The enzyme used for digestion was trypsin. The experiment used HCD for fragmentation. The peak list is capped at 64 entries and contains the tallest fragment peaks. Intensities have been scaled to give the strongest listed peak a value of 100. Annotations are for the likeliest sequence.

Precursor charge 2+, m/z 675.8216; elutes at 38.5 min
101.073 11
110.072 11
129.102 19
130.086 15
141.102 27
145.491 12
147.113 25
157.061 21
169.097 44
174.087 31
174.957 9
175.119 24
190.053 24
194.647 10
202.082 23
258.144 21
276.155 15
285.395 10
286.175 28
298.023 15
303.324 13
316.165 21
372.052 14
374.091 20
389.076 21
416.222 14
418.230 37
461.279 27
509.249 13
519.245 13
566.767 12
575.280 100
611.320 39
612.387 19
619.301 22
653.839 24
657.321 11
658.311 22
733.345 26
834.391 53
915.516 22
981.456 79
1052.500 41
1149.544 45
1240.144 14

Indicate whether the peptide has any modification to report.
No, nothing to report.

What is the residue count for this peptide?
Peptide length = 13 residues.

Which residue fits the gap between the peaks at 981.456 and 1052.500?
Gap of 71.044 observed, consistent with residue mass 71.037 for alanine (A).

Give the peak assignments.
147.11 y1 +K | 418.23 y4 +PSS | 619.30 y6 +SN | 733.35 y7 +N | 834.39 y8 +T | 981.46 y9 +F | 1052.50 y10 +A | 1149.54 y11 +P | 575.28 y11(2+) | 202.08 b2 +NS | 129.10 y1-H2O | 130.09 y1-NH3 | 566.77 y11-NH3(2+) | 174.09 a2 | 141.10 int PA-CO | 169.10 int PA | 316.17 int PAF

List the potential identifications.
* NSPAFTNSNPSSK (confidence 99%)

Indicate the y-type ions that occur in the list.
y1, y4, y6, y7, y8, y9, y10 and y11.

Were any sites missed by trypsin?
No site was missed.

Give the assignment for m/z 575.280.
The ion at m/z 575.280 is y11(2+), corresponding to the last 11 residues (PAFTNSNPSSK), charge 2+.

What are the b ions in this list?
b2.